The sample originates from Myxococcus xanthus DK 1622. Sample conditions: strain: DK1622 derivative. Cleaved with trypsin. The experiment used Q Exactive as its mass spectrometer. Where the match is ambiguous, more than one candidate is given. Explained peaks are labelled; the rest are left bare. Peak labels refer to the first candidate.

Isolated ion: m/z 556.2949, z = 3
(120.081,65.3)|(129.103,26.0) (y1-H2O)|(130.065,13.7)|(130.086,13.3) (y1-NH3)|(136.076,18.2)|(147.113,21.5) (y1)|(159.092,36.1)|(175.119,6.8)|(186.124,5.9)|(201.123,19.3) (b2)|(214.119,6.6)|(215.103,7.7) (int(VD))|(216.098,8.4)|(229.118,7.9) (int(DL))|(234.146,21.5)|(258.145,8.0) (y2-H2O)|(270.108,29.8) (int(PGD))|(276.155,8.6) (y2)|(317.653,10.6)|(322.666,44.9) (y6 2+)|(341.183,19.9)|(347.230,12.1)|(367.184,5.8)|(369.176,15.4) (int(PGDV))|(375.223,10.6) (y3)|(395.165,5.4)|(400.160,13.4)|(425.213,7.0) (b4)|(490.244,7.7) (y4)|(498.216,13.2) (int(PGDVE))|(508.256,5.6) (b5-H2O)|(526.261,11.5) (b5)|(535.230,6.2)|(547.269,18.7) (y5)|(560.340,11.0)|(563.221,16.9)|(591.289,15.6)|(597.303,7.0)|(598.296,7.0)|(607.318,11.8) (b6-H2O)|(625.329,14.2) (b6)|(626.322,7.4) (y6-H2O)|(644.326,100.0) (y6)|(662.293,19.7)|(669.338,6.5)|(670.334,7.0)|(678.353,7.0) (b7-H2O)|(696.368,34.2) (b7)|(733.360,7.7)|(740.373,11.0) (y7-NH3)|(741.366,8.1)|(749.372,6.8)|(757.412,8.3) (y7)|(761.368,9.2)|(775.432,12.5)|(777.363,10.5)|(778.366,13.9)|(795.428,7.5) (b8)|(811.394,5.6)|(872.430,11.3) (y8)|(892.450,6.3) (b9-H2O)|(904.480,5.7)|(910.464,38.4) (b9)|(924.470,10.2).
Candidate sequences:
- VTSHTVAVDLPGDVEK [confident]
Modified residues: none; Formula: C72H119N19O26; Calculated monoisotopic mass: 1665.8574 Da; Share of listed intensity explained: 55%; Bond coverage: 13 of 15; From protein: 3-deoxy-manno-octulosonate cytidylyltransferase (kdsB, Q1DDB3); Observed mass: 1665.863 Da